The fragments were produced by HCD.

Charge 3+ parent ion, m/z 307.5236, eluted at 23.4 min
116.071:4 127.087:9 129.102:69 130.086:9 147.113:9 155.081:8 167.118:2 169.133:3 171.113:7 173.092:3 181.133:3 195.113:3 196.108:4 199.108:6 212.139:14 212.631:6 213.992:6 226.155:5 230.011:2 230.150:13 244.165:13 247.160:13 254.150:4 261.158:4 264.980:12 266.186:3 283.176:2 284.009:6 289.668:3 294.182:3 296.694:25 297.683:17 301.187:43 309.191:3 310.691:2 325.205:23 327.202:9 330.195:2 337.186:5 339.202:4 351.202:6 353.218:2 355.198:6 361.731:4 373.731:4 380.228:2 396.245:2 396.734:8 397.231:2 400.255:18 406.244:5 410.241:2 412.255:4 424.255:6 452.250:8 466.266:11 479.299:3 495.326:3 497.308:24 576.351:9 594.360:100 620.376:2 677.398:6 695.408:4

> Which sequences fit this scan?
PTKPPVGPK (0.99)

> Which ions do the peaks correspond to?
m/z 127.087: int. GP-CO
m/z 129.102: y1-H2O
m/z 130.086: y1-NH3
m/z 147.113: y1
m/z 155.081: int. GP
m/z 167.118: int. PP-CO
m/z 171.113: a2
m/z 195.113: int. PP
m/z 199.108: b2
m/z 212.139: int. TK-H2O
m/z 212.631: b4^2+
m/z 226.155: y2-H2O
m/z 230.150: int. TK
m/z 244.165: y2
m/z 254.150: int. PVG
m/z 261.158: b5^2+
m/z 283.176: y3-H2O
m/z 294.182: int. PPV
m/z 297.683: y6^2+
m/z 301.187: y3
m/z 309.191: b3-H2O
m/z 310.691: b6^2+
m/z 327.202: b3
m/z 330.195: b7-H2O^2+
m/z 339.202: b7^2+
m/z 351.202: int. PPVG
m/z 353.218: y7-NH3^2+
m/z 361.731: y7^2+
m/z 400.255: y4
m/z 406.244: b4-H2O
m/z 412.255: y8^2+
m/z 424.255: b4
m/z 497.308: y5
m/z 594.360: y6
m/z 620.376: b6
m/z 677.398: b7

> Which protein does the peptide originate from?
ELL-associated factor 1 (EAF1, Q96JC9), residues 148 to 156.

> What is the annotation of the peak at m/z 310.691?
It is b6^2+ at m/z 310.691: the first 6 residues (PTKPPV), charge 2+.

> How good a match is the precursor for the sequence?
Expected m/z 307.5236; deviation -0.1 ppm.